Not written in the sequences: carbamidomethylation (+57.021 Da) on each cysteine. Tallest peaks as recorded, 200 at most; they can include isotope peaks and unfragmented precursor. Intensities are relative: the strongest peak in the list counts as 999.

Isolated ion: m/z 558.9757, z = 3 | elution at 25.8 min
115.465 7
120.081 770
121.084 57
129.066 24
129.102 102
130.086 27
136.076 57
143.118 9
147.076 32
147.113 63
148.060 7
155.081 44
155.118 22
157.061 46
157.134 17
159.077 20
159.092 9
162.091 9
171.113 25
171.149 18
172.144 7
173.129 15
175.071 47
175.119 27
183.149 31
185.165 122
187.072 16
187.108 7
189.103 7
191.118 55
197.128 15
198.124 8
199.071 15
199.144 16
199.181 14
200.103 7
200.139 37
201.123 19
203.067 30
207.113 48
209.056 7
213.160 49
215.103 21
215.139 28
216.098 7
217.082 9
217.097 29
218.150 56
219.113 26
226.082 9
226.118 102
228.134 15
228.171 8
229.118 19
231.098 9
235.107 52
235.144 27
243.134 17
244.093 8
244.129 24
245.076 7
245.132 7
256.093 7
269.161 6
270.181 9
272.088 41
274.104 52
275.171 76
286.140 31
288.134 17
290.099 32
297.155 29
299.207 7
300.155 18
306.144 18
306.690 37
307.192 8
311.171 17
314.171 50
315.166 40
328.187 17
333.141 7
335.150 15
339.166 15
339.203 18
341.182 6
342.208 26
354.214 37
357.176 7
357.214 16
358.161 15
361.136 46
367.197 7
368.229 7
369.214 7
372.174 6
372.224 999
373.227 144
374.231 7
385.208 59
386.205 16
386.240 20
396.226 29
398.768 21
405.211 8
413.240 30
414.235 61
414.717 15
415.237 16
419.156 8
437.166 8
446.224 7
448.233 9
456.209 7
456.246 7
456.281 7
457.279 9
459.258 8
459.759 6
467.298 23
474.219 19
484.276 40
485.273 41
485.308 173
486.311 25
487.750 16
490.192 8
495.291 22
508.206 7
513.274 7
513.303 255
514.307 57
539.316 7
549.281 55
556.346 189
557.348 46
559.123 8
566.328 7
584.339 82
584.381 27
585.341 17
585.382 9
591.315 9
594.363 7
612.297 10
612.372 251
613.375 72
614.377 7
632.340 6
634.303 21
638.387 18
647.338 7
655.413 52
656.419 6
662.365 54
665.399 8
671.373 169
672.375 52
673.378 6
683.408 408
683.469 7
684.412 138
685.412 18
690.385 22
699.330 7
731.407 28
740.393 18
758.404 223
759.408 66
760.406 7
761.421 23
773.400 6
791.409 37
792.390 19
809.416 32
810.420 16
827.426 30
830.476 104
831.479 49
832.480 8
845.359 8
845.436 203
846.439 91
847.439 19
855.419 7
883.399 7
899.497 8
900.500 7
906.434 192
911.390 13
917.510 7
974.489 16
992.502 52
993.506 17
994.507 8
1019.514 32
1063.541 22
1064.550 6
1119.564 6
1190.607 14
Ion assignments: y_1 +K at 147.113 | y_2 +A at 218.150 | y_3 +G at 275.171 | y_4 +P at 372.224 | y_5 +L at 485.308 | y_6 +A at 556.346 | y_7 +D at 671.373 | y_8 +S at 758.404 | y_9 +S at 845.436 | y_10 +F at 992.502 | y_11 +A at 1063.541 | b_2 +KA at 200.139 | b_3 +D at 315.166 | b_4 +V at 414.235 | b_5 +V at 513.303 | b_6 +V at 612.372 | b_6(2+) at 306.690 | b_7 +A at 683.408 | b_7(2+) at 342.208 | b_8 +F at 830.476 | b_9 +S at 917.510 | b_9(2+) at 459.258 | b_11 +SD at 1119.564 | b_12 +A at 1190.607 | y_1-H2O at 129.102 | y_1-NH3 at 130.086 | y_2-NH3 at 201.123 | y_4-H2O at 354.214 | y_6-NH3 at 539.316 | y_8-H2O at 740.393 | y_9-H2O at 827.426 | y_10-H2O at 974.489 | y_10-H2O(2+) at 487.750 | b_3-H2O at 297.155 | b_4-H2O at 396.226 | b_5-H2O at 495.291 | b_6-H2O at 594.363 | b_7-H2O at 665.399 | b_9-H2O at 899.497 | a_2 at 172.144 | a_4 at 386.240 | a_7 at 655.413 | int(GA) at 129.066 | int(VA-CO) at 143.118 | int(SS-CO) at 147.076 | int(PG) at 155.081 | int(SS-H2O) at 157.061 | int(AD-CO) at 159.077 | int(VA) at 171.113 | int(VV-CO) at 171.149 | int(SS) at 175.071 | int(AD) at 187.072 | int(DV-CO) at 187.108 | int(AF-CO) at 191.118 | int(VV) at 199.144 | int(SD) at 203.067 | int(FS-CO) at 207.113 | int(DV) at 215.103 | int(FS-H2O) at 217.097 | int(AF) at 219.113 | int(PGA) at 226.118 | int(FS) at 235.107 | int(SDA-H2O) at 256.093 | int(VVA) at 270.181 | int(SSD-H2O) at 272.088 | int(SDA) at 274.104 | int(ADV) at 286.140 | int(AFS-H2O) at 288.134 | int(SSD) at 290.099 | int(DAL) at 300.155 | int(AFS) at 306.144 | int(DVV) at 314.171 | int(ALPG) at 339.203 | int(SSDA) at 361.136 | int(ADVV) at 385.208 | int(VAFS) at 405.211 | int(DVVV) at 413.240 | int(FSSD) at 437.166 | imm F at 120.081 | imm F M+1 at 121.084 | b_6(2+) M+1 at 307.192 | y_4 M+1 at 373.227 | y_4 M+2 at 374.231 | b_4 M+1 at 415.237 | b_9(2+) M+1 at 459.759 | y_5 M+1 at 486.311 | b_5 M+1 at 514.307 | y_6 M+1 at 557.348 | b_6 M+1 at 613.375 | b_6 M+2 at 614.377 | a_7 M+1 at 656.419 | y_7 M+1 at 672.375 | y_7 M+2 at 673.378 | b_7 M+1 at 684.412 | b_7 M+2 at 685.412 | y_8 M+1 at 759.408 | y_8 M+2 at 760.406 | b_8 M+1 at 831.479 | b_8 M+2 at 832.480 | y_9 M+1 at 846.439 | y_9 M+2 at 847.439 | b_9-H2O M+1 at 900.500 | y_10 M+1 at 993.506 | y_10 M+2 at 994.507 | y_11 M+1 at 1064.550
ID: KADVVVAFSSDALPGAK
Reliability: 0.99
Mods: none | Molecular formula: C75H123N19O24 | Calculated monoisotopic mass: 1673.8988 Da | Error: +3.8 ppm | Matched intensity: 79% | Backbone bonds with an ion: 15 of 16 | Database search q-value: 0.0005 | Taxon: Coprothermobacter proteolyticus | Observed mass: 1673.905 Da | Residues whose order the peaks leave open: K1-A2

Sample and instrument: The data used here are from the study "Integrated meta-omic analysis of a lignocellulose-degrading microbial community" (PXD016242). Conditions of this sample: organism: SEM1b microbial consortium (Ruminiclostridium thermocellum, Coprothermobacter proteolyticus, Methanothermobacter thermautotrophicus and others); material: cells from culture; medium: spruce cellulose medium; time: 13 h. The proteins had been digested by trypsin. Spectra were acquired by HCD fragmentation; the instrument was Q Exactive.